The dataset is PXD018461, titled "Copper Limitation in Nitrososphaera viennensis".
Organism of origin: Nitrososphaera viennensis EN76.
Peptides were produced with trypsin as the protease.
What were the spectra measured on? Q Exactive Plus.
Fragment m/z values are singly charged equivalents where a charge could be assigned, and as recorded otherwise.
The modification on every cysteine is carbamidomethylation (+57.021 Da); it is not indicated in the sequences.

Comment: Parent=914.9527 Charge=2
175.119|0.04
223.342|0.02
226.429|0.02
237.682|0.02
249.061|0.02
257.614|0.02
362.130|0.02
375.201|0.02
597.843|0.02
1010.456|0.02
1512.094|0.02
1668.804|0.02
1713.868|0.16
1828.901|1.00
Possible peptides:
1. DYRDKFANPYLAAER (confidence 90%)
Calculated mass: 1827.8904 Da | Explained intensity: 88% | Taxon: Nitrososphaera viennensis
Fragment assignments:
175.12: y1
375.20: y3
1010.46: b8
1713.87: y14
1828.90: p